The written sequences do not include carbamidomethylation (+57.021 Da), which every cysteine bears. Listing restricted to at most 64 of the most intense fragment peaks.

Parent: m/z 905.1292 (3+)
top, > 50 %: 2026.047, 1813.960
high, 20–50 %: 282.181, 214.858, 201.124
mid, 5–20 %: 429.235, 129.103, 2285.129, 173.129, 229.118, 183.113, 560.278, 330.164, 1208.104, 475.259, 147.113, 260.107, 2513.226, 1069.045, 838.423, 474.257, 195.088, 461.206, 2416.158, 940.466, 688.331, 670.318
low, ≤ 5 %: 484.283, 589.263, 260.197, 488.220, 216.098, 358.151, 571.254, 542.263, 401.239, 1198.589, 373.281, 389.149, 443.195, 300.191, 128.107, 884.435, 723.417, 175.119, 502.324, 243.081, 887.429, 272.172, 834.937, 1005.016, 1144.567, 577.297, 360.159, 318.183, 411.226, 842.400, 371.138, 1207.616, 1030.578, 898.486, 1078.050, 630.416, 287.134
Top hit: VTVEMQPDPEKASRDEAAEKEILK (very high, 99%)
Monoisotopic mass: 2712.3640 Da; Backbone bonds with an ion: 12 of 23; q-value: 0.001; Source protein: Peptidase M16C associated domain-containing protein (LOC100836872, I1IEX5); Position in protein: 565-588
Identified fragments: y1-H2O+ (129.103), y1+ (147.113), a2+ (173.129), b2-H2O+ (183.113), b2+ (201.124), int(VE) (229.118), int(MQ) (260.107), y2+ (260.197), b3-H2O+ (282.181), b3+ (300.191), int(TVE) (330.164), int(VEM) (360.159), int(EMQ-H2O) (371.138), y3+ (373.281), int(EMQ) (389.149), a4+ (401.239), b4-H2O+ (411.226), b4+ (429.235), int(TVEM) (461.206), int(VEMQ) (488.220), y4+ (502.324), b5-H2O+ (542.263), b5+ (560.278), y5+ (630.416), b6-H2O+ (670.318), b6+ (688.331), y22+++ (838.423), b15++ (842.400), y16-H2O++ (898.486), y18-NH3++ (1005.016), y9+ (1030.578), y19-NH3++ (1069.045), y21-H2O++ (1198.589), y21++ (1207.616), y16+ (1813.960), y18+ (2026.047), y20+ (2285.129), y22+ (2513.226)

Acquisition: This sample is of Brachypodium distachyon origin. Conditions of this sample: material: leaf; health: healthy; extract: co-immunoprecipitation eluate, in-gel trypsin digest. Cleaved with trypsin. The instrument was Q Exactive HF. Fragment m/z values are singly charged equivalents where a charge could be assigned, and as recorded otherwise.